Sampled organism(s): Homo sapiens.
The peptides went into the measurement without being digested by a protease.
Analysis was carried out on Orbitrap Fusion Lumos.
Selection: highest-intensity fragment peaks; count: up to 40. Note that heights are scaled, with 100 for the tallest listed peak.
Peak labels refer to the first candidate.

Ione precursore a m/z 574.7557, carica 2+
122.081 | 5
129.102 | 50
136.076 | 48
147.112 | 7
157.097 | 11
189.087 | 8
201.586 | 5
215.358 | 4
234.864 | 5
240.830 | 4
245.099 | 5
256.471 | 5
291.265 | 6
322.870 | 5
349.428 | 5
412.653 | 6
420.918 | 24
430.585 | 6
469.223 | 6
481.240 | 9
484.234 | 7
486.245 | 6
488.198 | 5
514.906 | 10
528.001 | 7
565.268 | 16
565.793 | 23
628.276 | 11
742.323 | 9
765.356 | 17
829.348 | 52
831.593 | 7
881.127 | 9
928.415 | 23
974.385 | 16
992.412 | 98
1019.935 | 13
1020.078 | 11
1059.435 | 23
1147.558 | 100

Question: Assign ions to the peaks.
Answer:
y1+ 147.112
y4+ 481.240
y5+ 628.276
y6+ 742.323
y7+ 829.348
y8+ 992.412
b2+ 157.097
y7-CH4SO+ 765.356
y8-CH4SO+ 928.415
y8-NH3++ 488.198
a2+ 129.102
Y immonium 136.076

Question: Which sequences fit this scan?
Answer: GVYSNM[Oxidation]GNYK
Certainty: firm, 99%
Could also be: n/a

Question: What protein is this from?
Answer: Dipeptidyl peptidase 3 (DPP3, Q9NY33), residues 98 to 107.

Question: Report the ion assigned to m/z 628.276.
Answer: m/z 628.276 is assigned as y5+, that is, the last 5 residues (MGNYK), charge 1+.

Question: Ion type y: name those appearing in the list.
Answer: y1, y4, y5, y6, y7 and y8.

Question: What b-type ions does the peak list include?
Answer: b2.